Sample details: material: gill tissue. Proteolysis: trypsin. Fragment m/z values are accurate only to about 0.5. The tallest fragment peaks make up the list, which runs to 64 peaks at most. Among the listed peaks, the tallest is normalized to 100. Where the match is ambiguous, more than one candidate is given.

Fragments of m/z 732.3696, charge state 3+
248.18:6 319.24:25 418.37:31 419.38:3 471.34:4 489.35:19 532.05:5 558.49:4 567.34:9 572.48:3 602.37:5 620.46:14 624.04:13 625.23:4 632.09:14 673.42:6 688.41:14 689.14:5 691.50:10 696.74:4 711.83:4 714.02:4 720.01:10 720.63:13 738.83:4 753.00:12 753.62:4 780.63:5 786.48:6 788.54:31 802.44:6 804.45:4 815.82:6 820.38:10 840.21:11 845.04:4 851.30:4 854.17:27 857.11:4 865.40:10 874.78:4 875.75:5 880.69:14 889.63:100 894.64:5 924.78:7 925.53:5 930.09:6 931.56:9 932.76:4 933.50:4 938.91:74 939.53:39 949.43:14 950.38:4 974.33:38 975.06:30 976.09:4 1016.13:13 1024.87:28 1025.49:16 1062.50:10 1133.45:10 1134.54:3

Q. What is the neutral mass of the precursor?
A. With 1.00728 as the proton mass, (m/z − 1.00728) × 3 = 2194.087 Da.

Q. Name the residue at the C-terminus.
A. K, lysine.

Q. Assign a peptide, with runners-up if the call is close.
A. NISKEDVFEALEEAMAVATK
Chance of being right: 0.99

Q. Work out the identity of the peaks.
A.
889.63  b16^2
938.91  b17^2
974.33  b18^2
418.37  y4
788.54  b14^2
1024.87  b19^2
854.17  b15^2
319.24  y3
489.35  y5
632.09  y12^2
620.46  y6
880.69  b16-18^2
949.43  y9
688.41  b12^2
1016.13  b19-18^2
624.04  b11^2
753.00  b13^2
691.50  y7
1062.50  y10 or b9
1133.45  b10 or y11
820.38  y8
567.34  b10^2 or y11^2
931.56  y9-18
802.44  y8-18
248.18  y2
673.42  y7-18
786.48  b7
602.37  y6-18
471.34  y5-18
932.76  y9-18 iso1
933.50  b8
950.38  y9 iso1
419.38  y4 iso1
572.48  b5

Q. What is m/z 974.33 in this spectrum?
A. Peak at m/z 974.33, assigned b18^2: the first 18 residues (NISKEDVFEALEEAMAVA), charge 2+.

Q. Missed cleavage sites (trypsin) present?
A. 1, after K4.

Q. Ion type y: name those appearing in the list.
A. y2, y3, y4, y5, y6, y7, y8, y9 and y12.

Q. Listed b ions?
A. b5, b7, b8, b11, b12, b13, b14, b15, b16, b17, b18 and b19.